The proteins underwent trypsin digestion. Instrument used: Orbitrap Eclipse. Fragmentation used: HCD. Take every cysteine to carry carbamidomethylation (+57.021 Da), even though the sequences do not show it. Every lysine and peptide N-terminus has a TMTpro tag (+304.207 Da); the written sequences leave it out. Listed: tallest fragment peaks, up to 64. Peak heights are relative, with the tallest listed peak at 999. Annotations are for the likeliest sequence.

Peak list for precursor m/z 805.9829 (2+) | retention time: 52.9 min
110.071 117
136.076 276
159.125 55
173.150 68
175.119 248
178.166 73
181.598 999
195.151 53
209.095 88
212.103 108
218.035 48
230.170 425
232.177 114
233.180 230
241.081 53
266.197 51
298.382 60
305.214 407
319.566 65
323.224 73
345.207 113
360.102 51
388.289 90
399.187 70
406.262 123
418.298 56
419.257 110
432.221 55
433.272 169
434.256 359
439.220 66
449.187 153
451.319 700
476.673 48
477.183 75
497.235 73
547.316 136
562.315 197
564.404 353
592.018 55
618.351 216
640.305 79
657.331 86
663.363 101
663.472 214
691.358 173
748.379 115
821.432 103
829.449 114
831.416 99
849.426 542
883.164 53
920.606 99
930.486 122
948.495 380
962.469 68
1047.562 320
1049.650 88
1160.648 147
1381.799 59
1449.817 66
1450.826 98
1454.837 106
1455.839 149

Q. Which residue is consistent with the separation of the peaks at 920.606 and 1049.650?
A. The gap amounts to 129.044; the matching residue is glutamate (E) at residue mass 129.043.

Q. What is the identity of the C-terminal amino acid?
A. Lysine, K.

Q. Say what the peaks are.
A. 451.32: y(1) +K; 564.40: y(2) +L; 663.47: y(3) +V; 920.61: y(6) +GTV; 1049.65: y(7) +E; 434.26: b(1) +E; 562.32: b(2) +Q; 691.36: b(3) +E; 748.38: b(4) +G; 849.43: b(5) +T; 948.50: b(6) +V; 1047.56: b(7) +V; 1160.65: b(8) +L; 831.42: b(5)-H2O; 930.49: b(6)-H2O; 406.26: a(1); 663.36: a(3); 821.43: a(5); 305.21: cleaved tag

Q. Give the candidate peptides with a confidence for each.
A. EQEGTVVLK (0.99)

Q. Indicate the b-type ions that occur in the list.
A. b1, b2, b3, b4, b5, b6, b7 and b8.